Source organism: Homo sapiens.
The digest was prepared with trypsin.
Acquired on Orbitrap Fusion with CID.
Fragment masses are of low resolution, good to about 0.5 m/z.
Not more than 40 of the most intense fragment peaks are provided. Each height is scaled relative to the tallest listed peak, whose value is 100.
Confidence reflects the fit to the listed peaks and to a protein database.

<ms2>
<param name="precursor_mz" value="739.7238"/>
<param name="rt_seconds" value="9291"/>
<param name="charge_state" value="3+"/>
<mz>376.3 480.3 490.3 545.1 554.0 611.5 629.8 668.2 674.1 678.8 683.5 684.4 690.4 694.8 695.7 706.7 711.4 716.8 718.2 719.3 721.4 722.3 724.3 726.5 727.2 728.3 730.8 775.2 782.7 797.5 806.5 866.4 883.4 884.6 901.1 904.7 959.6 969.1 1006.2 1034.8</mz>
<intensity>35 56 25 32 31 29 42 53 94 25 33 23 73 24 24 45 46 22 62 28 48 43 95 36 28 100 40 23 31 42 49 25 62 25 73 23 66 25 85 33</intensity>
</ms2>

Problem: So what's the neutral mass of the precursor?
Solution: A neutral mass of 2216.150 Da follows from (m/z − 1.00728) × 3.

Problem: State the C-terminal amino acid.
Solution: M (methionine).

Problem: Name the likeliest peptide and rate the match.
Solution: (tmt)-FLEIGK(ac)FDLSQNHPLGM (confidence 99%)

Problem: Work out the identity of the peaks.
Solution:
y8 883.4
y11^2 629.8
b2 490.3
b6 959.6
b6^2 480.3
b8^2 611.5
b10^2 711.4
b11^2 775.2
b13^2 901.1
b15^2 1006.2
b16^2 1034.8
y8-17 866.4
b7^2 or y5 554.0
y6 or b9^2 668.2
y8 M+1 884.6

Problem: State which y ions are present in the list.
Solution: y8 and y11.

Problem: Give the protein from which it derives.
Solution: Fatty acid synthase (FASN, P49327), residues 1766 to 1782.

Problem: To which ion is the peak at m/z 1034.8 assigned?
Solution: m/z 1034.8, ion b16^2, the first 16 residues (FLEIGKFDLSQNHPLG), charge 2+.

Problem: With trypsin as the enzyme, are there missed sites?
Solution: Zero missed sites.